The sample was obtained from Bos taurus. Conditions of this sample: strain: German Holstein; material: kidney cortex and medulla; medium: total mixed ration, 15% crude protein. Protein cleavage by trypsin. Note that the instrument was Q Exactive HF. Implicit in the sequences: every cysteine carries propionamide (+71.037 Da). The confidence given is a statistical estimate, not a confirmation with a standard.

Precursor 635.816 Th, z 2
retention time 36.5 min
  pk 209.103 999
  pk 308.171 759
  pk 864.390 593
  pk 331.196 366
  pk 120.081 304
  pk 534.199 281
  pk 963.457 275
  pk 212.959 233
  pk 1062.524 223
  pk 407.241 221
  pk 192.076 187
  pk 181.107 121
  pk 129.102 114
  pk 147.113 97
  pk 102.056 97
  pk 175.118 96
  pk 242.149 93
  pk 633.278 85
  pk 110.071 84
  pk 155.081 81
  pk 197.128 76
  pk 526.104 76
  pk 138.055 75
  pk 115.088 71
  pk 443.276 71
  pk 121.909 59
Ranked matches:
- AHVVPCFDPSK | 99%
PTMs: only the fixed ones
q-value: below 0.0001
Source protein: Filamin A (FLNA, F1N169)
Location: 1152-1162
Precursor neutral mass: 1269.617 Da
Stretches of unproven order: A1-H2, P5-D8, P9-S10
Peak labels: y1 at 147.113 | y3 at 331.196 | y7 at 864.390 | y8 at 963.457 | y9 at 1062.524 | b2 at 209.103 | b3 at 308.171 | b4 at 407.241 | y1-H2O at 129.102 | a2 at 181.107 | int. VP at 197.128 | int. PCFD at 534.199 | immonium H at 110.071 | immonium F at 120.081